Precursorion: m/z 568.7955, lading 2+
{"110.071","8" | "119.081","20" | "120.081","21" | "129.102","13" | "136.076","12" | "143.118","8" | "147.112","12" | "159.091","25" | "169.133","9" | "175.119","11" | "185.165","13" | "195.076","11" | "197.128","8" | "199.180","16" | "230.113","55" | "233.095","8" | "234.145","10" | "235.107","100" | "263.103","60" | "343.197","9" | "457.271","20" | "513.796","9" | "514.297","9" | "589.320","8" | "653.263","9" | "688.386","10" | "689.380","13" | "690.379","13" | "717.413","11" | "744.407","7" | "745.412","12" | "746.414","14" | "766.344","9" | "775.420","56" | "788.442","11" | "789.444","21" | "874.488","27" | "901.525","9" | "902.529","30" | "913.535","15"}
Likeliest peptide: DFVSVEDVVK (confident)
Modifications: none
Chemical formula: C51H81N11O18
Calculated monoisotopic mass: 1135.5761 Da
Matched intensity: 41%
Bonds covered: 5 of 9
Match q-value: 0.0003
Measured neutral mass: 1135.576 Da
Residues the ladder does not order: D1-F2, E6-V9
Peak assignments: Imm-F at 120.081 | y1-H2O at 129.102 | y1 at 147.112 | a2 at 235.107 | b2 at 263.103 | y5 at 589.320 | y6 at 688.386 | y7 at 775.420 | y8 at 874.488

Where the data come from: Proteins were proteolysed with trypsin. Fragmentation: HCD; instrument: Orbitrap Fusion.